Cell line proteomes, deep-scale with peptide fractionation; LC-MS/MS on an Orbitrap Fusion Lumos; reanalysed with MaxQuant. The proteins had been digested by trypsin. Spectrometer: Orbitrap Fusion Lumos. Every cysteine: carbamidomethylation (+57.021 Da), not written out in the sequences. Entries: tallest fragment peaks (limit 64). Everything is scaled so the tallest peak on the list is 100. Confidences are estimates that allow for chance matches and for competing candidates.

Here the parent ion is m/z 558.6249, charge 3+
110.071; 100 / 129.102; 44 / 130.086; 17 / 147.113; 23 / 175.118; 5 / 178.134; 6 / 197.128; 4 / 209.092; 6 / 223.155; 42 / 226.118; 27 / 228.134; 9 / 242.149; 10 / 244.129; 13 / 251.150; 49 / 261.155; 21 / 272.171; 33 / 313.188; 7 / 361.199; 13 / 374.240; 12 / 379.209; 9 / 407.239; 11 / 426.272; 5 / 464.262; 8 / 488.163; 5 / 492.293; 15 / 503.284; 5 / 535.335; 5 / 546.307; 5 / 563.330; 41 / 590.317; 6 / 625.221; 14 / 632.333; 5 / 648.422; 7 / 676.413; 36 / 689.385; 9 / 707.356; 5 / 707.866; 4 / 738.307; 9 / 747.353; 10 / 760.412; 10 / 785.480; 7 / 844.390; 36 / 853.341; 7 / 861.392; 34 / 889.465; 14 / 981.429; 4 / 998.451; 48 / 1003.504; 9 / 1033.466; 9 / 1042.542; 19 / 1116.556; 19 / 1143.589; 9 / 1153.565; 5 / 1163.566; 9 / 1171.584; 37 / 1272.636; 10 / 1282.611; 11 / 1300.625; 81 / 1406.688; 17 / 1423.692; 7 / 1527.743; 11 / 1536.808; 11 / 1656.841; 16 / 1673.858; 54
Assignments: y1 +K at 147.11; y2 +N at 261.16; y3 +L at 374.24; y4 +E at 503.28; y6 +DE at 747.35; y7 +N at 861.39; y8 +H at 998.45; y13 at 1536.81; b2 +HL at 251.15; b3 +Q at 379.21; b4 +L at 492.29; b5 +A at 563.33; b6 +I at 676.41; b7++ +H at 407.24; b8++ +N at 464.26; b9 +D at 1042.54; b10 +E at 1171.58; b11 +E at 1300.63; b12++ +L at 707.36; b13 +N at 1527.74; y1-H2O at 129.10; y1-NH3 at 130.09; y2-NH3 at 244.13; y8-NH3 at 981.43; y12-NH3 at 1406.69; b3-H2O at 361.20; b5-NH3 at 546.31; b10-H2O at 1153.57; b11-H2O at 1282.61; a2 at 223.16; a5 at 535.34; a6 at 648.42; a10 at 1143.59; a11 at 1272.64; p at 1673.86; internal-LN at 228.13; internal-LQ at 242.15; internal-QLA at 313.19; internal-LQLA at 426.27; internal-NDEE at 488.16; imm H at 110.07
Candidate: HLQLAIHNDEELNK
Match confidence: high
Calculated mass: 1672.8533 Da
Precursor error: -0.2 ppm
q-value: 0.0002